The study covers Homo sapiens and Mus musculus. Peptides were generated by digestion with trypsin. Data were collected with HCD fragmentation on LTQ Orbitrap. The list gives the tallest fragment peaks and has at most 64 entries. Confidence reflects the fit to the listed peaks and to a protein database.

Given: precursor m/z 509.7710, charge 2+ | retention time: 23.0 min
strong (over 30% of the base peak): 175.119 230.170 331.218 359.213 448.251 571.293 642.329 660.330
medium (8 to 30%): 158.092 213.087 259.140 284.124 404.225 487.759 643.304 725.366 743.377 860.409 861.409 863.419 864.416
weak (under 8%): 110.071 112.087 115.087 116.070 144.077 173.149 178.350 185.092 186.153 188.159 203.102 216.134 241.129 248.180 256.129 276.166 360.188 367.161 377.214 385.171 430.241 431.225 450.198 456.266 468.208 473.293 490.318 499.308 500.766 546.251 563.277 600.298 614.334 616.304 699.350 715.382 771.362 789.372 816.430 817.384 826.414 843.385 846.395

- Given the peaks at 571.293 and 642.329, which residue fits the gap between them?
  The gap is 71.036, which matches alanine (A), residue mass 71.037.

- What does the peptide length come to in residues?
  The peptide has 7 residues.

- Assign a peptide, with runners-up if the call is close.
  [TMT6plex]-EPDATTR (99%)

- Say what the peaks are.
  {"imm. R-NH3": 112.087, "y1-NH3": 158.092, "y1": 175.119, "internal PD-CO": 185.092, "internal TT": 203.102, "internal PD": 213.087, "intact tag": 230.170, "y2-NH3": 259.140, "y2": 276.166, "internal PDA": 284.124, "a1": 331.218, "b1": 359.213, "y3-NH3": 360.188, "y3": 377.214, "internal PDAT": 385.171, "y4-H2O": 430.241, "y4-NH3": 431.225, "y4": 448.251, "b2": 456.266, "parent-H2O++": 500.766, "y5-NH3": 546.251, "y5": 563.277, "b3": 571.293, "a4": 614.334, "b4": 642.329, "y6-NH3": 643.304, "y6": 660.330, "a5": 715.382, "b5-H2O": 725.366, "b5": 743.377, "b6-H2O": 826.414}

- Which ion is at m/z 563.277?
  The peak at m/z 563.277 is the ion y5, which here means the last 5 residues (DATTR), charge 1+.

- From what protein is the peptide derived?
  CCA tRNA nucleotidyltransferase 1, mitochondrial (TRNT1, Q96Q11, Homo sapiens), residues 355 to 361.

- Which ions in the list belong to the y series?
  y1, y2, y3, y4, y5 and y6.